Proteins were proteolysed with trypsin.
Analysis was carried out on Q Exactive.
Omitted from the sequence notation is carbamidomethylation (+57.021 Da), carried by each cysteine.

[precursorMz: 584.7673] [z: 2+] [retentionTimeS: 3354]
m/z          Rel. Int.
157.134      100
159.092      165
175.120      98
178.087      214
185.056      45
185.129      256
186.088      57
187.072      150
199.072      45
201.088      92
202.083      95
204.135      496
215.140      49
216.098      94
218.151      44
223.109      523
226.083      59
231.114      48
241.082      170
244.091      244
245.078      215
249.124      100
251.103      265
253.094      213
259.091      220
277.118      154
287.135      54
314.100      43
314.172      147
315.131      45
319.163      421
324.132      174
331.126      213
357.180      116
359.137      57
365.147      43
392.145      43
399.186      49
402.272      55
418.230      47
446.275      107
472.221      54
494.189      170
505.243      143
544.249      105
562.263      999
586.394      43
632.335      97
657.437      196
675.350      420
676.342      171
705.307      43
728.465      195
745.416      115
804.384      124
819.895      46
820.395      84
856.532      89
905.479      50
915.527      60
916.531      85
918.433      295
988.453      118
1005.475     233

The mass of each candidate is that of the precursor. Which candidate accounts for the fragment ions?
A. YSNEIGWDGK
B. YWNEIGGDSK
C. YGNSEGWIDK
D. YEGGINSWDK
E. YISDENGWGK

A. A count of matched b and y ions gives 11 for A, 1 for B, 1 for C, 1 for D and 2 for E.

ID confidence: firm
Matched peaks:
* 159.092 = imm. W
* 202.083 = SN internal
* 204.135 = y2
* 223.109 = a2
* 251.103 = b2
* 319.163 = y3
* 331.126 = SNE internal
* 357.180 = NEI internal
* 359.137 = GWD internal
* 365.147 = b3
* 472.221 = IGWD internal
* 494.189 = b4
* 505.243 = y4
* 544.249 = y5-H2O
* 562.263 = y5
* 675.350 = y6
* 804.384 = y7
* 918.433 = y8
* 1005.475 = y9